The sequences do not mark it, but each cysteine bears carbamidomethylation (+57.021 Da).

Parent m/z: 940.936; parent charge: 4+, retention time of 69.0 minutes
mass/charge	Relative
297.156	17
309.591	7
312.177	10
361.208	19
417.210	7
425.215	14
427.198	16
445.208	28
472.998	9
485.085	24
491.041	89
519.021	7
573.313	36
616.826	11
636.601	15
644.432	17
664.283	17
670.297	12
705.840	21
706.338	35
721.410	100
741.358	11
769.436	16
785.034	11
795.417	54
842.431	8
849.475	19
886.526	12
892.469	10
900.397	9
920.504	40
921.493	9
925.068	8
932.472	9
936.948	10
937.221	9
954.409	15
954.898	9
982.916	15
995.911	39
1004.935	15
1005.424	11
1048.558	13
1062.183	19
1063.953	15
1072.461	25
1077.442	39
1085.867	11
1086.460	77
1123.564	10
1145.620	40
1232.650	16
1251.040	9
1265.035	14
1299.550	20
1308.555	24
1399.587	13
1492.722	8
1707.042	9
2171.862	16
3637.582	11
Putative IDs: {"SSEPVREDSSGMHHENQTYPPYSPQAQPQAIHR": "fairly confident"}
Modifications: none
Formula: C159H238N50O55S
Intensity explained: 58%
Backbone bonds with an ion: 12 of 32
Organism: Mus musculus
Precursor neutral mass: 3759.715 Da
Order not fixed by the main ion series: S1-D8, S9-H13, H14-Q17, P20-Y22, P28-I31, H32-R33
Annotation:
721.41 → y6
1086.46 → b19(2+)
795.42 → y14(2+)
1145.62 → y10
920.50 → y8
1077.44 → b19-H2O(2+)
995.91 → b18-H2O(2+)
573.31 → y10(2+)
445.21 → internal-PPYS
1308.56 → b23(2+)
1299.55 → b23-H2O(2+)
849.48 → y7
361.21 → y6(2+)
297.16 → internal-PQA
2171.86 → b19
1232.65 → y11
954.41 → b17(2+)
636.60 → b17(3+)
1004.94 → b18(2+)
425.22 → internal-PQAQ
1265.04 → b22(2+)
1048.56 → y9
1399.59 → b13
670.30 → b18(3+)
616.83 → y11(2+)
312.18 → y2
900.40 → b8

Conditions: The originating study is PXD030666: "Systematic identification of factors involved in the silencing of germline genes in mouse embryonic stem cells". In terms of species, the sample is from Mus musculus. Sample conditions: material: embryonic stem cells; genotype: Usp7 knockout; treatment: anti-USP7 immunoprecipitation; extract: USP7 immunoprecipitate. The proteins underwent trypsin digestion. The peptides were measured on Q Exactive Plus.